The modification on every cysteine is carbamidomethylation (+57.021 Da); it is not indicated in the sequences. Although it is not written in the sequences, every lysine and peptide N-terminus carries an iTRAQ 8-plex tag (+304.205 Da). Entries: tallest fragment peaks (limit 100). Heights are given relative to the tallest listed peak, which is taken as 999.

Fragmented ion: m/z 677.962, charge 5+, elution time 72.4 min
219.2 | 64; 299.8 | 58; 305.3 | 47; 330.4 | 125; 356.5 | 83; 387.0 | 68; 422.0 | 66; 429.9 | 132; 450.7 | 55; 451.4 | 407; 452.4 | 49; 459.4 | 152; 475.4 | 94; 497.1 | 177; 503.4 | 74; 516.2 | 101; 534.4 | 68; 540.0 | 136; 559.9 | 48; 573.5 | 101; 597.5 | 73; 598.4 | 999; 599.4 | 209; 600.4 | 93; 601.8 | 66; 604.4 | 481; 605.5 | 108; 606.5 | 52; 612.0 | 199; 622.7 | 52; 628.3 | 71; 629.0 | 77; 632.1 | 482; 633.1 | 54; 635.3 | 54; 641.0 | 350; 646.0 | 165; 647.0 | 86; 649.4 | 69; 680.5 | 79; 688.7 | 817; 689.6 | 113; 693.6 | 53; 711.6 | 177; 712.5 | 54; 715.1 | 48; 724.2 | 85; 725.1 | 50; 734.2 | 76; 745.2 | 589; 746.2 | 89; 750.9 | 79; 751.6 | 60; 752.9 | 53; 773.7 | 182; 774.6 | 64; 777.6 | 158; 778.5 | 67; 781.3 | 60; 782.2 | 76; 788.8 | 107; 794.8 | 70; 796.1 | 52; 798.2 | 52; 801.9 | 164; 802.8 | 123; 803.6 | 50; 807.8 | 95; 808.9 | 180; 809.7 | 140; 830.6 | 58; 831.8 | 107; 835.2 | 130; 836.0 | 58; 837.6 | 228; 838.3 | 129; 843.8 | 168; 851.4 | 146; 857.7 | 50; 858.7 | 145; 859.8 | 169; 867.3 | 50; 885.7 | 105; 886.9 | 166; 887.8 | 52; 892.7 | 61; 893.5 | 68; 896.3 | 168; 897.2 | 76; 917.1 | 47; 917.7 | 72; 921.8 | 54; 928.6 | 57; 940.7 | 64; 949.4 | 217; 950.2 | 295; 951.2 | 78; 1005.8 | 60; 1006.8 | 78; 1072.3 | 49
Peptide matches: {"GLEPEKIIGATDSCGDLM(+31.99)FLM(+15.99)K": "strong"}
Theoretical neutral mass: 3384.7747 Da
Explained intensity: 45%
Bond coverage: 14 of 21
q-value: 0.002
From protein: Cbx5 protein (Cbx5, B2RYU7)
Neutral mass: 3384.774 Da
Order not shown by the fragments: G1-L2, P4-E5, S13-M18
Matched peaks: y1 (451.4), y2 (598.4), y3 (711.6), y3^2+ (356.5), y4 (858.7), y4^2+ (429.9), y10^2+ (777.6), y11^2+ (835.2), y12^2+ (885.7), y14^2+ (949.4), b2 (475.4), b3 (604.4), b5 (830.6), b6^2+ (632.1), b7^2+ (688.7), b8^2+ (745.2), b9^2+ (773.7), b11^2+ (859.8), y1 isotope (452.4), y2 isotope (599.4), b3 isotope (605.5), y3 isotope (712.5)

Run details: Material from Rattus rattus was analysed. Sample details: material: INS-1E insulinoma cells; strain: INS-1E. Protein cleavage by trypsin. Instrument used: LTQ Orbitrap Velos. Fragmentation used: CID. Fragment m/z values are accurate only to about 0.5.